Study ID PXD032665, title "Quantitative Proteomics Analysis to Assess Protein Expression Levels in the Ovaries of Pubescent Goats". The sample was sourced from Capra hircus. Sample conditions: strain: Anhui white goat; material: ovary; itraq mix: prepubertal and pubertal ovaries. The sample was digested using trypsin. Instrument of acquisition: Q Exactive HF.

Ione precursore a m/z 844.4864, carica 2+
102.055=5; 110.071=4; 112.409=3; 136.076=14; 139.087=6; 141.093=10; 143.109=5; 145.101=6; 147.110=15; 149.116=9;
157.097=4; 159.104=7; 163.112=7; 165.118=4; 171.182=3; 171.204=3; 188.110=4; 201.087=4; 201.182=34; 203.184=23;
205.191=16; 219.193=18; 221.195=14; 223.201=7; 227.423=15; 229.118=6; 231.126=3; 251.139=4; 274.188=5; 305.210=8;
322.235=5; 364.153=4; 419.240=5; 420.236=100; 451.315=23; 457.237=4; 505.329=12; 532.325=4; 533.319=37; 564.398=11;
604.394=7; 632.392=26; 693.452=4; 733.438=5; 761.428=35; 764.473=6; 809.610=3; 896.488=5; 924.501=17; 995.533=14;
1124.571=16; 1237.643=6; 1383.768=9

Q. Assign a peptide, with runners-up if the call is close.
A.
1) [+304.2054]-DIVEYAELK[+304.2054]	very high

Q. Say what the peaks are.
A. 102.06 immonium E, 136.08 immonium Y, 201.09 int. AE, 229.12 int. VE, 305.21 whole tag, 420.24 b1, 451.32 y1, 505.33 a2, 533.32 b2, 564.40 y2, 604.39 a3, 632.39 b3, 693.45 y3, 733.44 a4, 761.43 b4, 764.47 y4, 924.50 b5, 995.53 b6, 1124.57 b7, 1237.64 b8

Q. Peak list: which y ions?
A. y1, y2, y3 and y4.

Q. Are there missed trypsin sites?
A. It has none.